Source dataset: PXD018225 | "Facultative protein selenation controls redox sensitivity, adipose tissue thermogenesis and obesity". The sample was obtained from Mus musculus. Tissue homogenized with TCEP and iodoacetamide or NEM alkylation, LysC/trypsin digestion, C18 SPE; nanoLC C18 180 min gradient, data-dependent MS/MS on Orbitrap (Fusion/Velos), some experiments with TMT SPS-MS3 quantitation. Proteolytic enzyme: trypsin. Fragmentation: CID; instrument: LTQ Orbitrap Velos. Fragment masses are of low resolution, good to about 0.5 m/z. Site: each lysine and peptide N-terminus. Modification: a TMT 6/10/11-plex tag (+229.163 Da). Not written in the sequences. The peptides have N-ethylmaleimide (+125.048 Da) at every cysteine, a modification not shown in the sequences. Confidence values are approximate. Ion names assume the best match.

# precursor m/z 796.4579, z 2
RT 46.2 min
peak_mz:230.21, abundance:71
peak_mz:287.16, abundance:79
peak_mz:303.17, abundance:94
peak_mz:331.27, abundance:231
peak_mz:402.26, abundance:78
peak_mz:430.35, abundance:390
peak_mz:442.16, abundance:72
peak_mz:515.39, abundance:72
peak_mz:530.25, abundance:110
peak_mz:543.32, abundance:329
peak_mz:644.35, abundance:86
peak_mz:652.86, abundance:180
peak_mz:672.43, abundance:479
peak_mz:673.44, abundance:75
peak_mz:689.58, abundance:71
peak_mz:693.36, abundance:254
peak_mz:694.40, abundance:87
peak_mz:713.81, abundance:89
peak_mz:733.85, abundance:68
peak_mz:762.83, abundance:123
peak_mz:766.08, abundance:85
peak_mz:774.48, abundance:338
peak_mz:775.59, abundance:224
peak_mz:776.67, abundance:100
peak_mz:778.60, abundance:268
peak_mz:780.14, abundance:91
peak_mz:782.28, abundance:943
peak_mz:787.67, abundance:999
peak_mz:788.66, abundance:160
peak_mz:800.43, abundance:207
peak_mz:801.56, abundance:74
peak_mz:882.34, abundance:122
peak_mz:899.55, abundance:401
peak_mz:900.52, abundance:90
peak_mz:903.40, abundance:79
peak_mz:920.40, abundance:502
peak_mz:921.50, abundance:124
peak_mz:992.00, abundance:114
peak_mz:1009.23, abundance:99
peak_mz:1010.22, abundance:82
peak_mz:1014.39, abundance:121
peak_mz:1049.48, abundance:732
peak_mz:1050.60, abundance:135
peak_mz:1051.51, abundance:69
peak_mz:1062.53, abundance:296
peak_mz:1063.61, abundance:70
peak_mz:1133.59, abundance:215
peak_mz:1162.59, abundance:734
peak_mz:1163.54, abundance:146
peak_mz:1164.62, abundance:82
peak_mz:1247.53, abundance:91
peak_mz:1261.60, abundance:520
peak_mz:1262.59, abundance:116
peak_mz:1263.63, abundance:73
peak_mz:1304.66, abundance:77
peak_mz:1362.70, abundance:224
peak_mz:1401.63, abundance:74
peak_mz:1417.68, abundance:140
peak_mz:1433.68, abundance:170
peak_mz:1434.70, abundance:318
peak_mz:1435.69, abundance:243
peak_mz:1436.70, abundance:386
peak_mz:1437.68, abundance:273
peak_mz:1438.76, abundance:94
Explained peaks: {"303.17": "a1", "331.27": "b1", "402.26": "a2", "430.35": "b2", "442.16": "y4-17", "515.39": "a3", "530.25": "y5", "543.32": "b3", "644.35": "a4", "672.43": "b4", "673.44": "b4 13C", "693.36": "y6", "694.40": "y6 13C", "787.67": "parent-18(2+)", "800.43": "b5", "801.56": "b5 13C", "899.55": "b6", "900.52": "b6 13C", "903.40": "y8-17", "920.40": "y8", "921.50": "y8 13C", "1049.48": "y9", "1050.60": "y9 13C", "1062.53": "b7", "1063.61": "b7 13C", "1133.59": "b8", "1162.59": "y10", "1163.54": "y10 13C", "1247.53": "b9", "1261.60": "y11", "1262.59": "y11 13C", "1304.66": "b10", "1417.68": "b11"}
Interpretation: TVIEQVYANGIR
Match confidence: 99%
Modified residues: only the fixed ones | Calculated monoisotopic mass: 1590.8932 Da | Matched intensity: 60% | Cleavages seen: 11 of 11 | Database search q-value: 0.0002 | Organism: Mus musculus | Measured neutral mass: 1590.901 Da | Order taken from the database: none